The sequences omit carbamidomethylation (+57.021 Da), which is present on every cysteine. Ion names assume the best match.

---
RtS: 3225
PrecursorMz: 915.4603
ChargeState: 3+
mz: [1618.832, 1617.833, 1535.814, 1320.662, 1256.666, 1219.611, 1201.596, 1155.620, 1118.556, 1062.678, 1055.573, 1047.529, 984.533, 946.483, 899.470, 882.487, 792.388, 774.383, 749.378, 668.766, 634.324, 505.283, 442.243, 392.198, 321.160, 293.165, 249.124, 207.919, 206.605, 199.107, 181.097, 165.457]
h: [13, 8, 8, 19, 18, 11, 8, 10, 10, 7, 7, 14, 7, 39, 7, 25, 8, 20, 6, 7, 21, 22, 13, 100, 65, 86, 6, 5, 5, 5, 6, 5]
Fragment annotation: 442.243 is y4, 946.483 is y8, 1047.529 is y9, 1219.611 is y11, 1320.662 is y12, 1617.833 is y15, 321.160 is b2, 392.198 is b3, 505.283 is b4, 634.324 is b5, 792.388 is b7, 882.487 is y8-CH4SO, 1155.620 is y11-CH4SO, 1201.596 is y11-H2O, 1256.666 is y12-CH4SO, 774.383 is b7-H2O, 293.165 is a2, 181.097 is internal PT-H2O, 199.107 is internal PT, 249.124 is internal TF, 1618.832 is y15 iso1
Likeliest peptide: [Delta:H(2)C(2)]-FFALEGTFTSPTVTTATPFM[Oxidation]IHTGK - strong
PTMs: an acetaldehyde adduct on the N-terminus and oxidation on M20 | Explained intensity: 88% | Bond coverage: 11 of 24 | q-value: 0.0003 | Source protein: Hypothetical lipoprotein (Fjoh_5006, A5F9W8) | Location: 159-183 | Measured neutral mass: 2743.359 Da

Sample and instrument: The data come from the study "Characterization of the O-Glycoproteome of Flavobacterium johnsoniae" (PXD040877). Sample organism: Flavobacterium johnsoniae UW101. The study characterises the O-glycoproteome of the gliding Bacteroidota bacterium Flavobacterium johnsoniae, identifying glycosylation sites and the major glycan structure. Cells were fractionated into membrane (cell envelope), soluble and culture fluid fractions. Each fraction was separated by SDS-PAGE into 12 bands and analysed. Conditions of this sample: strain: UW101; extract: SDS-PAGE gel bands, trypsin digest. Digested with trypsin. Instrument | Orbitrap Fusion Lumos.